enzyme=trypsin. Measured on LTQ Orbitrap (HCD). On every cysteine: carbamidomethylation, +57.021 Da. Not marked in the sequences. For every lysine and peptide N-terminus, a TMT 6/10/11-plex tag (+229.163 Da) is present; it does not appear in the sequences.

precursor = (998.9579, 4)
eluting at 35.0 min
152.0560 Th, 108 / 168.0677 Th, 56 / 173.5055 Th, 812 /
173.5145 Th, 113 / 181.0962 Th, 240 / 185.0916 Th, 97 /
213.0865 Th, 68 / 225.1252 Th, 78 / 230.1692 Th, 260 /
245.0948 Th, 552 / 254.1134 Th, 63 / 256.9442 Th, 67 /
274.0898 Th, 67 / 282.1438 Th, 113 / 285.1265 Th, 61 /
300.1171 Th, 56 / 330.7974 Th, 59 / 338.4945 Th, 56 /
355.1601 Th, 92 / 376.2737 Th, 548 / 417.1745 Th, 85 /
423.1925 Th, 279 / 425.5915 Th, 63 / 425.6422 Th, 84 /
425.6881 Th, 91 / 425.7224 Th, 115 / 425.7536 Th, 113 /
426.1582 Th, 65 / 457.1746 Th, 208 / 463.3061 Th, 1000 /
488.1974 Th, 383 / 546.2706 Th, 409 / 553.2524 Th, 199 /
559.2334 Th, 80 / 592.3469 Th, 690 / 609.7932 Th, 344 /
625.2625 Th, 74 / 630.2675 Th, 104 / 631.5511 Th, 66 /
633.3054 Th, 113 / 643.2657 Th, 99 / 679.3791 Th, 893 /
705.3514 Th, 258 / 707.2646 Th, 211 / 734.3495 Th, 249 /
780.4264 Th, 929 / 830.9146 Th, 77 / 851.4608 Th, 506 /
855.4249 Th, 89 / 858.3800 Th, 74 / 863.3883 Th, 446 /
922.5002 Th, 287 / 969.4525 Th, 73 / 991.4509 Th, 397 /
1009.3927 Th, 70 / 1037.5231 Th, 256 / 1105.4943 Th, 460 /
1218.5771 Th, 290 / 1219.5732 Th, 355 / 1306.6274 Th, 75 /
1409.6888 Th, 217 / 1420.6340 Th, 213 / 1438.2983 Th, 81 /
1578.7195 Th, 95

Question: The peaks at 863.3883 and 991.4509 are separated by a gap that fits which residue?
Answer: A residue mass of 128.0586, that of glutamine (Q), matches the observed gap of 128.0626.

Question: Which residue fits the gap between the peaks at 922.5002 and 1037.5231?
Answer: A gap of 115.0229 fits aspartate (D), residue mass 115.0269.

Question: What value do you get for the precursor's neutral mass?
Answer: Result 3991.802 Da; calc: (m/z − 1.00728) × 4.

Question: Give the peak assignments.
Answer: 376.2737 -> y(1) | 463.3061 -> y(2) | 592.3469 -> y(3) | 679.3791 -> y(4) | 780.4264 -> y(5) | 851.4608 -> y(6) | 922.5002 -> y(7) | 1037.5231 -> y(8) | 1409.6888 -> y(12) | 705.3514 -> y(12) 2+ | 546.2706 -> b(3) | 633.3054 -> b(4) | 734.3495 -> b(5) | 863.3883 -> b(6) | 991.4509 -> b(7) | 1105.4943 -> b(8) | 1218.5771 -> b(9) | 1420.6340 -> b(11) | 185.0916 -> int(PS) | 213.0865 -> int(PD) | 245.0948 -> int(PM[+15.9949]) | 300.1171 -> int(PDS) | 457.1746 -> int(PM[+15.9949]PD) | 488.1974 -> int(PSSTD) | 559.2334 -> int(PSSTDA) | 707.2646 -> int(PM[+15.9949]PDSY) | 230.1692 -> tag ion | 1219.5732 -> b(9) 13C

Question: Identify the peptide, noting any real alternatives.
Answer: SNDSTEQNLSDGTPM[+15.9949]PDSYPTTPSSTDAATSESK - 0.99

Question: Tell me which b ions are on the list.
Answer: b3, b4, b5, b6, b7, b8, b9 and b11.